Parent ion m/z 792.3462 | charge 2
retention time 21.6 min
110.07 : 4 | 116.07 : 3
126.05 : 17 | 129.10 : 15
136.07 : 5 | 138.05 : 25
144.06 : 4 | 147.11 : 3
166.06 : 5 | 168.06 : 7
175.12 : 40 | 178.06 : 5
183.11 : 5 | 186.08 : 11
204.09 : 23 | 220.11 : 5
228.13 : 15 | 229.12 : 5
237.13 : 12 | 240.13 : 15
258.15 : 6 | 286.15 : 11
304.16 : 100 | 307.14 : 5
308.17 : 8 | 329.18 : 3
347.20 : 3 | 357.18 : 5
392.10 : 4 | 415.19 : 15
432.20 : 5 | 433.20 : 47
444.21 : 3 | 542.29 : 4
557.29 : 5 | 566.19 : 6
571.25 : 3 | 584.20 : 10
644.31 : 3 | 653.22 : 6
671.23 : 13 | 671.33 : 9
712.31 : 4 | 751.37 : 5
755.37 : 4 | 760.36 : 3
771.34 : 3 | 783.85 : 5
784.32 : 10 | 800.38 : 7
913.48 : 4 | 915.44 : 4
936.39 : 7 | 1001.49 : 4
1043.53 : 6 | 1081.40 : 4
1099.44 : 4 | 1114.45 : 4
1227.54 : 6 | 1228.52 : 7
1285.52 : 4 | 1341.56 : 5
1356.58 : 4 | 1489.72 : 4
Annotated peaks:
175.12  y1
304.16  y2
433.20  y3
584.20  y4
671.23  y5
784.32  y6
1099.44  y9
1227.54  y10
1356.58  y11
228.13  b3
357.18  b4
542.29  b6
671.33  b7
800.38  b8
913.48  b9
286.15  y2-H2O
415.19  y3-H2O
566.19  y4-H2O
653.22  y5-H2O
1081.40  y9-H2O
329.18  a4
229.12  int. VE
240.13  int. EK-H2O
258.15  int. EK
444.21  int. EKGE
Candidate peptides:
  GAVEKGEELSC[Trioxidation]EER: 90%
PTMs: trioxidation on C11
Chemical formula: C61H102N18O29S
Mass error: -0.1 ppm
Organism: Homo sapiens
Order not shown by the fragments: G1-V3

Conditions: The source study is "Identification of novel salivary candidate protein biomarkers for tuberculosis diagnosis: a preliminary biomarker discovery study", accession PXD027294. The biological source of the sample is Homo sapiens. Sample conditions: material: saliva. For digestion, trypsin was used. Tandem mass spectra were obtained on Q Exactive by means of HCD fragmentation.